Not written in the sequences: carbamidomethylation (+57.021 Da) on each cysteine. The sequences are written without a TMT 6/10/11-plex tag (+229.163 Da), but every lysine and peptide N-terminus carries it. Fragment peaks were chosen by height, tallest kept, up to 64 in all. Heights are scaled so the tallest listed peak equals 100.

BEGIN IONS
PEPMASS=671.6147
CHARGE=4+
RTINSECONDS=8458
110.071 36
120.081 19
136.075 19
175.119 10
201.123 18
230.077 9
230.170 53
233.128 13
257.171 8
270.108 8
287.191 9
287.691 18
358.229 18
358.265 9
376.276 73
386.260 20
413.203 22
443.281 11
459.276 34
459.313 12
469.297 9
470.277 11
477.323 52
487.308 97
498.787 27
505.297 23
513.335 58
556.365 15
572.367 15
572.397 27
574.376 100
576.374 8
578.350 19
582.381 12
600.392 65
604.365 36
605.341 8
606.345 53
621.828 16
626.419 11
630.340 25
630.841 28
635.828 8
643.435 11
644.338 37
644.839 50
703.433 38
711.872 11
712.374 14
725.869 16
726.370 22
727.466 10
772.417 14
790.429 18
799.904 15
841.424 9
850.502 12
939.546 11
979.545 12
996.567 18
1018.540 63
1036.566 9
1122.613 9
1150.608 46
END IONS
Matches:
  TQFPSLDIEVDGGVGPDTIHK: 99%
Elemental formula: C114[13C]8H193N27[15N]2O38
Cleavages seen: 11 of 20
Source protein: Ribulose-phosphate 3-epimerase (RPE, A0A8D1K1S4)
Matched peaks: 376.28 [y1 +K]; 513.34 [y2 +H]; 257.17 [y2^2]; 626.42 [y3 +I]; 727.47 [y4 +T]; 939.55 [y6 +PD]; 470.28 [y6^2]; 996.57 [y7 +G]; 498.79 [y7^2]; 605.34 [y10^2 +GGV]; 459.28 [b2 +TQ]; 606.35 [b3 +F]; 790.43 [b5 +PS]; 1018.54 [b7 +LD]; 358.27 [y1-H2O]; 979.55 [y7-NH3]; 772.42 [b5-H2O]; 578.35 [a3]; 230.08 [int(DGG)]; 270.11 [int(GPD)]; 413.20 [int(PSLD)]; 110.07 [imm(H)]; 120.08 [imm(F)]; 230.17 [intact tag]
Probably mixed in: QFVVFEGNHYFYSPYPTK/4 at m/z 671.10, with 477.32 [y2]; 505.30 [b2]; 574.38 [y3]; 604.37 [b3]; 703.43 [b4]; 850.50 [b5]; 1036.57 [b7]; 1150.61 [b8]

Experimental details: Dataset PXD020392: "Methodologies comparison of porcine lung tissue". The sample comes from Sus scrofa domesticus. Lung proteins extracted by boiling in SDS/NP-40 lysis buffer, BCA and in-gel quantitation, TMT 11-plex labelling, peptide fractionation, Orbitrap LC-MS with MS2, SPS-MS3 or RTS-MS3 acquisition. Sample details: material: lung tissue; tmt mix: control and hydrogen sulfide inhalation lung samples; fraction: fraction 4. Proteins were cut into peptides with trypsin. Peptides were fragmented with HCD and the spectra were recorded on Orbitrap Fusion Lumos.